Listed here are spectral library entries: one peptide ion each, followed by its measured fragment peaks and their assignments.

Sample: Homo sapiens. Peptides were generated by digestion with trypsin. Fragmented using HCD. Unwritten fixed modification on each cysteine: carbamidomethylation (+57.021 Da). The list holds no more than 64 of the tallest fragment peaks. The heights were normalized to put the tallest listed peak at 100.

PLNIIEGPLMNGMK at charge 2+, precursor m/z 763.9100
110.071	13	?
120.081	33	?
129.102	28	y1-H2O
130.086	6	y1-NH3
136.076	47	?
147.113	13	y1
155.082	5	int. GP
159.091	6	?
169.097	13	?
173.128	8	?
175.119	14	?
183.149	39	a2
185.092	5	?
199.180	8	?
200.140	16	int. LN-CO
201.123	5	?
211.144	38	b2
214.118	7	?
219.099	6	?
226.118	18	?
228.134	21	int. LN
237.123	6	?
240.136	6	?
244.093	12	?
253.118	5	?
258.145	6	?
260.069	5	?
277.118	6	?
313.025	7	?
325.186	100	b3
326.146	5	?
341.189	10	?
376.149	5	?
410.277	36	a4
435.269	7	?
438.271	46	b4
449.217	6	y4
471.211	23	?
549.307	16	?
551.338	6	?
570.278	6	?
580.257	5	y5
616.319	14	?
651.346	14	?
658.338	5	?
680.395	5	b6
755.380	6	?
772.411	33	?
790.395	16	y7
813.438	13	?
847.414	48	y8
958.446	7	y9-H2O
976.462	53	y9
994.961	6	?
1016.501	5	?
1023.536	6	?
1026.595	6	?
1089.549	48	y10
1103.525	14	?
1142.560	7	?
1202.618	6	y11
1203.631	12	?
1266.576	5	?
1316.673	21	y12
Chance of being right: 0.99

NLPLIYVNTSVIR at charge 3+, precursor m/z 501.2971
111.044	4	?
120.081	9	?
131.070	3	?
131.082	3	?
133.086	49	?
136.076	38	imm. Y
138.091	4	?
141.102	6	?
151.097	4	?
155.118	13	?
159.092	4	?
159.113	6	?
175.119	16	y1
177.112	14	?
183.113	17	?
183.149	43	int. LP-CO
195.122	5	?
199.181	7	int. LI-CO
200.139	100	a2
211.144	62	int. LP
227.175	4	int. LI
228.134	24	b2
235.144	4	?
243.123	3	?
249.159	6	int. IY-CO
271.176	4	y2-NH3
272.176	4	?
277.154	6	int. IY
288.203	11	y2
300.171	3	?
324.228	29	int. LPL
325.186	5	b3
330.708	4	?
336.196	5	y6-H2O++
365.560	3	?
387.271	17	y3
402.583	4	?
419.584	4	?
438.271	6	b4
459.298	6	?
474.304	27	y4
487.291	11	int. PLIY
487.324	7	?
545.279	4	?
551.297	4	?
551.355	7	b5
575.351	25	y5
586.359	3	int. PLIYV
616.317	4	?
671.383	11	y6-H2O
672.366	9	y6-NH3
689.394	38	y6
703.348	8	?
709.365	3	?
714.420	6	b6
770.451	5	y7-H2O
771.440	8	y7-NH3
788.462	17	y7
933.514	7	y8-H2O
934.508	9	?
951.525	23	y8
1046.600	7	y9-H2O
1047.594	8	?
1064.610	18	y9
Chance of being right: 0.99

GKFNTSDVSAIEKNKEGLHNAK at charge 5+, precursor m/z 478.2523
102.056	6	imm. E
110.072	24	imm. H
120.081	33	imm. F
127.087	7	?
129.103	100	y1-H2O
130.087	11	y1-NH3
131.082	25	int. SA-CO
136.076	7	?
141.103	5	?
142.087	4	?
147.113	13	y1
157.061	5	?
157.134	16	int. AI-CO
159.077	10	int. SA
159.113	6	int. VS-CO
169.098	11	b2-NH3
175.119	9	?
185.128	5	int. AI
186.124	14	b2
187.108	60	int. VS
203.066	8	int. SD
215.103	11	int. DV
215.138	6	?
218.151	6	y2
226.119	5	?
240.134	18	?
243.129	6	?
251.643	5	?
252.109	4	int. HN
252.136	7	?
262.119	6	int. FN
272.159	5	int. SAI
284.124	5	?
286.645	6	?
299.062	5	?
304.162	4	?
315.184	6	b3-H2O
332.193	14	y3
355.071	5	?
355.162	4	?
402.214	5	?
430.209	5	b4-NH3
447.234	5	b4
460.922	5	y12+++
461.261	7	y12+++ M+1
469.251	13	y4
484.603	5	y13+++
513.616	9	y14+++
530.273	6	b5-H2O
531.264	4	?
561.307	6	y10-NH3++
569.823	11	y10++
625.337	9	y11-H2O++
634.343	15	y11++
639.360	15	y6
661.344	5	?
690.884	11	y12++
726.403	10	y13++
750.340	9	b7
761.407	5	y14-NH3++
768.402	12	y7
769.918	23	y14++
896.497	6	y8
1010.540	11	y9
Chance of being right: 0.99

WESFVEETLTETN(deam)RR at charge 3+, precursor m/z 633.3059
110.072	13	?
115.055	12	?
120.082	55	imm. F
129.103	23	?
130.066	53	?
132.082	34	?
136.077	12	?
147.114	13	?
157.134	16	?
159.092	84	imm. W
166.115	12	y2++
169.134	12	?
170.061	98	?
170.097	21	?
173.130	30	?
175.120	100	y1
185.130	11	?
187.087	12	?
199.182	25	?
201.124	36	?
207.114	26	?
213.088	13	?
216.103	74	?
225.104	38	?
227.177	13	?
229.119	25	?
235.108	24	?
243.112	10	?
253.098	21	?
271.108	29	?
271.189	14	?
288.136	20	a2
299.104	40	?
312.158	29	?
313.211	29	y2-H2O
314.191	14	y2-NH3
316.132	20	b2
330.168	11	?
331.222	95	y2
342.130	11	?
345.180	11	?
368.126	22	?
428.239	29	y3-H2O
455.217	11	?
504.260	22	?
529.289	24	y4-H2O
530.281	11	?
560.785	13	y9++
605.305	28	?
616.304	15	y10-H2O++
625.304	15	y10++
659.322	10	?
674.842	25	y11++
717.357	10	?
748.428	33	?
748.879	11	?
752.396	11	?
759.376	14	y6-H2O
760.372	20	?
791.894	53	y13++
826.449	45	?
847.415	19	y14-H2O++
856.414	19	y14++
873.464	14	?
Chance of being right: 0.99